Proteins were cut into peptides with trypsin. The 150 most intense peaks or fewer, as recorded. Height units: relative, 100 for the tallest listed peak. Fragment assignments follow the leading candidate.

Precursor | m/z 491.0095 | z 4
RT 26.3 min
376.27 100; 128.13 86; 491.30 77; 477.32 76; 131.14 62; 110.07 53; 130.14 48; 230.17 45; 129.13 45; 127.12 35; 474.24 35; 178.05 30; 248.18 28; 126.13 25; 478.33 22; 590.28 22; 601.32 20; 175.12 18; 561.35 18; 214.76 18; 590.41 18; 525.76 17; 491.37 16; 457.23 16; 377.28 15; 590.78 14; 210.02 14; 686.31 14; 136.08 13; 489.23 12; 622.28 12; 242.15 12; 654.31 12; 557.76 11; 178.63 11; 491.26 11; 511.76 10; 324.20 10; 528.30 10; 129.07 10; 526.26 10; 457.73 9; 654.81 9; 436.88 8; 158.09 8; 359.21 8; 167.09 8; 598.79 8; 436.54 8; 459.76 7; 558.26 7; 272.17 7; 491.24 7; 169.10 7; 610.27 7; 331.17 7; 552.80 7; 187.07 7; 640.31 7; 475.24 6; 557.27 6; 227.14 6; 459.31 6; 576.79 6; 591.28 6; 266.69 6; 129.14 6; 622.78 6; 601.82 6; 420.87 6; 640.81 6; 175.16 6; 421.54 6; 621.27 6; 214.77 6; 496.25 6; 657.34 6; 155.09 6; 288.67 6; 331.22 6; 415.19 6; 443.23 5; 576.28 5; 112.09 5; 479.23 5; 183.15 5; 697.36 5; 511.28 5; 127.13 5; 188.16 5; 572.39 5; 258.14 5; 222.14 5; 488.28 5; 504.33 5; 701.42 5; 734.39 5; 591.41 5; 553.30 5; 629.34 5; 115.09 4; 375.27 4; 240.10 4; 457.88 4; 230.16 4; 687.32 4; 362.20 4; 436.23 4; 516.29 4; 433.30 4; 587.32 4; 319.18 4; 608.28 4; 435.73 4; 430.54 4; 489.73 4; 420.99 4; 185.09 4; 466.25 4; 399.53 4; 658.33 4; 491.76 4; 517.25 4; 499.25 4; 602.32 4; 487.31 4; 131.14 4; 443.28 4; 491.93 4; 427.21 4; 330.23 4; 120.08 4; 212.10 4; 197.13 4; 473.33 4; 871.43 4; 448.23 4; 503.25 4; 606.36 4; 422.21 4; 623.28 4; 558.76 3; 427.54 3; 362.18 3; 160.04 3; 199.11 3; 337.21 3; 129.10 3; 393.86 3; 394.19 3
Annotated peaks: 110.07 is immonium H, 112.09 is immonium R-NH3, 126.13 is tag reporter, 127.12 is tag reporter, 127.13 is tag reporter, 128.13 is tag reporter, 129.13 is tag reporter, 129.14 is tag reporter, 130.14 is tag reporter, 131.14 is tag reporter, 131.14 is tag reporter, 230.16 is y2-H2O 2+, 230.17 is cleaved tag, 331.22 is a1, 359.21 is b1, 376.27 is y1, 377.28 is y1 isotope, 415.19 is b8 3+, 457.88 is b9 3+, 459.31 is y2-H2O, 474.24 is b2, 475.24 is b2 isotope, 477.32 is y2, 478.33 is y2 isotope, 489.23 is b6 2+, 489.73 is b6 2+ isotope, 557.27 is b3-CH4SO, 557.76 is b7 2+, 558.26 is b7 2+ isotope, 558.76 is b7 2+ 2nd isotope, 572.39 is y3-H2O, 590.41 is y3, 591.41 is y3 isotope, 606.36 is y8 2+, 621.27 is b3, 622.28 is b8 2+, 622.78 is b8 2+ isotope, 623.28 is b8 2+ 2nd isotope, 686.31 is b9 2+
Candidate sequences: {"(+229.16)-EDM(+15.99)EARHEQLTK(+229.16)": "99%"}